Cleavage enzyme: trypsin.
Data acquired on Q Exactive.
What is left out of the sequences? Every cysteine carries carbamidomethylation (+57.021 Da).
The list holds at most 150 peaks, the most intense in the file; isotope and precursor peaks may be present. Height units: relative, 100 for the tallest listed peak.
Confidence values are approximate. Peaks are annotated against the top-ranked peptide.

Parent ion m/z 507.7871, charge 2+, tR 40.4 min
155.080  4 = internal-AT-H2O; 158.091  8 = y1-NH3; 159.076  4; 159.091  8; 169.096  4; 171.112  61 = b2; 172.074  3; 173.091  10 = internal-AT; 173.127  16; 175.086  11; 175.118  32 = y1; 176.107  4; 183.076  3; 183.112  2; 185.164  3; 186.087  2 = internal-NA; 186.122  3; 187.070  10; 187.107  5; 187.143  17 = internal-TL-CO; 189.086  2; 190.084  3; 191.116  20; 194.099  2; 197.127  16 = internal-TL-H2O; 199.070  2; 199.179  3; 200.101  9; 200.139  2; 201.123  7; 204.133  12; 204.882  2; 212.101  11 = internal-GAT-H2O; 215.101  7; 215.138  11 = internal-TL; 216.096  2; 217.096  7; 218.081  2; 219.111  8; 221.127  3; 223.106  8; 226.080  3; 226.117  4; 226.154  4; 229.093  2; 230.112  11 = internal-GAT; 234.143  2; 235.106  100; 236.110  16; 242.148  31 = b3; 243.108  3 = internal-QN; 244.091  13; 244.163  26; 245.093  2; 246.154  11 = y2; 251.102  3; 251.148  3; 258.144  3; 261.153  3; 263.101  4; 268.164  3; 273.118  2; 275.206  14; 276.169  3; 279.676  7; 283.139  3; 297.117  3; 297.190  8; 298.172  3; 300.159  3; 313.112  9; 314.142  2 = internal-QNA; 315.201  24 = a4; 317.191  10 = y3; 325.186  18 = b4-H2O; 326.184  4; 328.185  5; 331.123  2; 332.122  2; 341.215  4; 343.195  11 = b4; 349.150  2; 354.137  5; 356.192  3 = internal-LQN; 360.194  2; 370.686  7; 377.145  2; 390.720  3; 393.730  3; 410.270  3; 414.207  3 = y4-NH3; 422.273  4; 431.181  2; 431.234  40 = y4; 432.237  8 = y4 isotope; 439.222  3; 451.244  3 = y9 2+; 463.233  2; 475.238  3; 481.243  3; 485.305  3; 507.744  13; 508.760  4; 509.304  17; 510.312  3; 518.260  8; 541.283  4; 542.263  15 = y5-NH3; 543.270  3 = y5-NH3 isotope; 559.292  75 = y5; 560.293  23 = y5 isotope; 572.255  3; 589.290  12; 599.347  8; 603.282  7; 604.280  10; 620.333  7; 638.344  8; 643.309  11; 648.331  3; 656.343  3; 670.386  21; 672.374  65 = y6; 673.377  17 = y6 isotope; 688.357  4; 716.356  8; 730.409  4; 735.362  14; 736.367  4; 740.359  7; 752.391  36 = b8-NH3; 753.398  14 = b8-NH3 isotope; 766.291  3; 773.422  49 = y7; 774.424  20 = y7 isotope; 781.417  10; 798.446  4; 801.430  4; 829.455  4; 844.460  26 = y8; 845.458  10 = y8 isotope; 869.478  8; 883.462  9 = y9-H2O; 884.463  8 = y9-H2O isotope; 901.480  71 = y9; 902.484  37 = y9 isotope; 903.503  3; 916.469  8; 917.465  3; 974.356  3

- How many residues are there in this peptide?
  Peptide length = 10 residues.

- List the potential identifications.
  LGATLQNAAR
Conf.: confident, 99%
Next best: none

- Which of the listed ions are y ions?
  y1, y2, y3, y4, y5, y6, y7, y8 and y9.